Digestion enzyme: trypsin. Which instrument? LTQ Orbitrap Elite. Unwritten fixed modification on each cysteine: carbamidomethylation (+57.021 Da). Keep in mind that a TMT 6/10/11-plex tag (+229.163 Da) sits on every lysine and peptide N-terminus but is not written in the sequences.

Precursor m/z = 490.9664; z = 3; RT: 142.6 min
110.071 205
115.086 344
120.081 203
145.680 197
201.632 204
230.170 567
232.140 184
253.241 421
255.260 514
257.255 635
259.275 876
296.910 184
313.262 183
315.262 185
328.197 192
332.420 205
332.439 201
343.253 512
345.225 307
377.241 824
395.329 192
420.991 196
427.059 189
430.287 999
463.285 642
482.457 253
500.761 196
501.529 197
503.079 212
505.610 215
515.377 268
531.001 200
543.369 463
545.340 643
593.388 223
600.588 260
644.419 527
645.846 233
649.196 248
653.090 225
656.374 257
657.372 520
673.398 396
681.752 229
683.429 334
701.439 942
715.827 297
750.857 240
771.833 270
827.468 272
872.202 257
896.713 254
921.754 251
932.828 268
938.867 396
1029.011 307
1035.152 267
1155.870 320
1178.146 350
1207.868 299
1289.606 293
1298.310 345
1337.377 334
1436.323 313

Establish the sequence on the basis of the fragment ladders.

Taking the precursor at m/z 490.9664 with its charge of 3+, we get a neutral mass of 1469.877 Da.

y ions in order from the C-terminus, measured from water plus a proton (19.018):
y2 232.140: +213.122 = possibly G + R, or N + V (order not shown)
y3 345.225: +113.085 = L/I
y5 545.340: +200.115 = possibly L/I + S, or T + V (order not shown)
y6 673.398: +128.058 = Q
y8 827.468: +154.070 = possibly G + P (order not shown)
Last y ion to whole peptide (MH+): 643.42 = a stretch that the mass alone does not identify

b series, read from the N-terminus, beginning at a proton (1.007):
b1 343.253: +342.246 = L/I with the terminal +229.16
b2 430.287: +87.034 = S
b3 543.369: +113.082 = L/I
b4 644.419: +101.050 = T
b5 701.439: +57.020 = G

The complement of y 673.398 lies 97.05 from b 701.439: P

Putting the steps together: LSLTGPQ<200.115>L<213.122>. This is not a full sequence. Read L as L or I.

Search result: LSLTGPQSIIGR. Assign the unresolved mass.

SI accounts for the 200.115 gap (calc. 200.116).
GR accounts for the 213.122 gap (calc. 213.123).
Total: 1469.877 Da calculated, 1469.877 Da from the precursor.

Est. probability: 0.99
What each peak is: 230.170 is intact tag; 232.140 is y2+; 315.262 is a1+; 328.197 is y3-NH3+; 343.253 is b1+; 345.225 is y3+; 430.287 is b2+; 515.377 is a3+; 543.369 is b3+; 545.340 is y5+; 644.419 is b4+; 656.374 is y6-NH3+; 673.398 is y6+; 683.429 is b5-H2O+; 701.439 is b5+; 827.468 is y8+